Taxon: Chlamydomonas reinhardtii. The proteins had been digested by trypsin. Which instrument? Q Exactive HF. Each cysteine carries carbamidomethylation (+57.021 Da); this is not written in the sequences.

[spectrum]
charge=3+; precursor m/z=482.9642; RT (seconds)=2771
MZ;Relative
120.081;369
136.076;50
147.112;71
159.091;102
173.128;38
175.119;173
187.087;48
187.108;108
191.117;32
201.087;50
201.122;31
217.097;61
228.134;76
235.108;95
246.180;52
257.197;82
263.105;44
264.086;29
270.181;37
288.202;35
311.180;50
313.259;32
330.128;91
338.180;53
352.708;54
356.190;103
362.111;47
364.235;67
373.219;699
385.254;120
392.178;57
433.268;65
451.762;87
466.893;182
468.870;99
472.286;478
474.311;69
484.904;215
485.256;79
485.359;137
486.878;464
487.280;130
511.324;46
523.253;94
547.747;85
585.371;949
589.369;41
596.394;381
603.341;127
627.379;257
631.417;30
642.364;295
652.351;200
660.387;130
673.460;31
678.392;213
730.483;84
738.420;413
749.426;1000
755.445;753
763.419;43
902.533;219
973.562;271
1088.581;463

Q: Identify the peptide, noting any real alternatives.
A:
#1 ILHSINALLVPTR: secure

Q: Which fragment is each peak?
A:
- y_1, 175.119
- y_4-NH3^2+, 228.134
- int. LHS, 338.180
- y_3-NH3, 356.190
- b_3, 364.235
- y_3, 373.219
- y_7^2+, 385.254
- y_8-H2O^2+, 433.268
- y_4, 472.286
- y_5, 585.371
- b_6-H2O, 660.387
- b_6, 678.392
- b_7, 749.426

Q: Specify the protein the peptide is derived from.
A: FAS1 domain-containing protein (CHLRE_09g394200v5, A0A2K3DDA0), residues 201 to 213.

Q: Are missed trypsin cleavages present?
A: No missed cleavages.

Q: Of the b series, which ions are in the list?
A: b3, b6 and b7.

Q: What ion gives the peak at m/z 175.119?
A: The ion at m/z 175.119 is y_1, corresponding to the last residue (R), charge 1+.